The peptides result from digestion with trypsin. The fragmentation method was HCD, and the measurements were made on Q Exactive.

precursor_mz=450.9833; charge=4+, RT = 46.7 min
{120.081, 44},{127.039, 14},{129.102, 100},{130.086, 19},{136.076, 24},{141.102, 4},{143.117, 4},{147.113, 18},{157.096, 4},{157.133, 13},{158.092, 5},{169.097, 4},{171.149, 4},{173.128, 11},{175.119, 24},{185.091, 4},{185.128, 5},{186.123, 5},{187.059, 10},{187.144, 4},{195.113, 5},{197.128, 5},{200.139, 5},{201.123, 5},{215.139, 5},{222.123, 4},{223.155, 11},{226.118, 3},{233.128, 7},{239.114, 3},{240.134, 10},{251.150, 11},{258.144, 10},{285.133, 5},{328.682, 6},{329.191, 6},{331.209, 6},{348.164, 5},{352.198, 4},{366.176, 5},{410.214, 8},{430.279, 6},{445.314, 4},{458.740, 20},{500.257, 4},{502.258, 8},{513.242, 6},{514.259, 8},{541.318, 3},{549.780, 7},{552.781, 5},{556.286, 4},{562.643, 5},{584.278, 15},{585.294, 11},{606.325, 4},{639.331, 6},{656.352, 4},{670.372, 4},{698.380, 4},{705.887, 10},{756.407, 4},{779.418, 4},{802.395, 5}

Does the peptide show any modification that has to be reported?
No, nothing to report.

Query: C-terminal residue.
It is arginine (R).

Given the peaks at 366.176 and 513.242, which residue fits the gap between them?
Subtraction gives 147.066, which matches the residue mass of phenylalanine (F) (147.068).

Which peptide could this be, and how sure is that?
- HIDFALTSPYGGGRPGR (99%)

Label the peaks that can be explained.
m/z 175.119: y1
m/z 329.191: y3
m/z 656.352: y7
m/z 328.682: y7++
m/z 410.214: y8++
m/z 458.740: y9++
m/z 502.258: y10++
m/z 552.781: y11++
m/z 251.150: b2
m/z 366.176: b3
m/z 513.242: b4
m/z 584.278: b5
m/z 158.092: y1-NH3
m/z 639.331: y7-NH3
m/z 802.395: y8-NH3
m/z 348.164: b3-H2O
m/z 223.155: a2
m/z 556.286: a5
m/z 120.081: imm F
m/z 136.076: imm Y

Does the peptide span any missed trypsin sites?
There are none.